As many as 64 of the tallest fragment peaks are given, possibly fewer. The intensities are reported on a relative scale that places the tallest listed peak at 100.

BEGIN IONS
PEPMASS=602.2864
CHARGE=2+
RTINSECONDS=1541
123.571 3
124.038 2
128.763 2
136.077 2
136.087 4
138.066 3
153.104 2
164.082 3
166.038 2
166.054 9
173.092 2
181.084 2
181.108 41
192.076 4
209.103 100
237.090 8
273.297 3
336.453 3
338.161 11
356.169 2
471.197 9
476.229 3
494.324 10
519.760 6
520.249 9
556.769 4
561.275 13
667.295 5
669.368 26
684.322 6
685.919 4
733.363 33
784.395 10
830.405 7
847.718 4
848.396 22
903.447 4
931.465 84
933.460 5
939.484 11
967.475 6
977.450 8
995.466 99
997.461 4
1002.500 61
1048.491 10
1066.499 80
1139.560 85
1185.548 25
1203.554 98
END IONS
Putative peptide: HAFDGRPSVAM[Oxidation]
Estimated probability: 99%
Calculated monoisotopic mass: 1202.5502 Da
Matched intensity: 79%
Bonds covered: 7 of 10
Organism: Homo sapiens
Order not shown by the fragments: G5-R6, P7-V9
Ions assigned: y1 at 166.054, y2-CH4SO at 173.092, a2 at 181.108, b2 at 209.103, y2 at 237.090, b3-H2O at 338.161, b3 at 356.169, b4 at 471.197, int. FDGR at 476.229, b10²⁺ at 519.760, y5 at 520.249, b6-NH3 at 667.295, y7-CH4SO at 669.368, b6 at 684.322, y7 at 733.363, y8-CH4SO at 784.395, y8 at 848.396, y9-CH4SO at 931.465, a9 at 939.484, b9 at 967.475, y9-H2O at 977.450, y9 at 995.466, y10-CH4SO at 1002.500, y10-H2O at 1048.491, y10 at 1066.499, precursor at 1203.554

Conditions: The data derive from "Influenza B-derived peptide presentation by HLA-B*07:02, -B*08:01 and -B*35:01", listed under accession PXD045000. The sample was taken from Homo sapiens. Experimental condition: strain: C1R.B*35:01; material: B-lymphoblastoid cells; genotype: transfected with HLA-B*35:01; treatment: uninfected; extract: HLA class I peptides immunopurified with W6/32 antibody; fraction: pool 4. Measurement was carried out with no protease digestion. MS used: Q Exactive.